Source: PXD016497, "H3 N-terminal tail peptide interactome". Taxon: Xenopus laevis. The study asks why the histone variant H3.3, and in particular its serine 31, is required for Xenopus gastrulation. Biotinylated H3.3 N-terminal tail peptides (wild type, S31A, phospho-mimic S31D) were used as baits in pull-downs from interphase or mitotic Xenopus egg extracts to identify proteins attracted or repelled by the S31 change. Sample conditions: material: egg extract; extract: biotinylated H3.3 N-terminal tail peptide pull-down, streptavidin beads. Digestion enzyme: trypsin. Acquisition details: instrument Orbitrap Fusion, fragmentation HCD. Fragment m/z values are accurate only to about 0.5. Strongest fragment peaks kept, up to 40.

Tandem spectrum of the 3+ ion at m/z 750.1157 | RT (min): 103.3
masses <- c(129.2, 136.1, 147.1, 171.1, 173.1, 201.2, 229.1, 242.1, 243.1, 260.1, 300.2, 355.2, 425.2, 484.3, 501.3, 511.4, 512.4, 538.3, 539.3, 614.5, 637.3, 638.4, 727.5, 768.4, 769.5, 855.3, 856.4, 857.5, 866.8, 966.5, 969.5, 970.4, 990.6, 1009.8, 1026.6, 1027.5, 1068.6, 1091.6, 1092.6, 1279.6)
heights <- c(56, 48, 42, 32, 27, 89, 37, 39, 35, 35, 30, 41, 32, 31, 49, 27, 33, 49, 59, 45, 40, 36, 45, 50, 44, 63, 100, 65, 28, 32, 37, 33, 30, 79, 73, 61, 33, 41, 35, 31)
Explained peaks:
| m/z | ion |
|---|---|
| 147.1 | y(1) |
| 260.1 | y(2) |
| 501.3 | y(4) |
| 614.5 | y(5) |
| 727.5 | y(6) |
| 856.4 | y(7) |
| 969.5 | y(8) |
| 1026.6 | y(9) |
| 171.1 | b(2) |
| 512.4 | b(6) |
| 511.4 | b(12)^2 |
| 1279.6 | b(15) |
| 355.2 | y(3)-18 |
| 242.1 | a(3) or y(2)-18 |
| 857.5 | y(7) 13C |
| 1027.5 | y(9) 13C |
Sequences that fit:
1) LGVGGKPGALGDSLGLEILQIIK [near certain]
Modifications: none; Chemical formula: C102H178N26O30; Precursor error: +2.2 ppm; Share of listed intensity explained: 42%; Cleavages seen: 11 of 22; Protein: Signal recognition particle subunit SRP68 (srp68.S, A0A974BTV9); Neutral mass: 2247.325 Da; Residues the ladder does not order: L1-G2, V3-K6, P7-D12, S13-L14, Q20-I21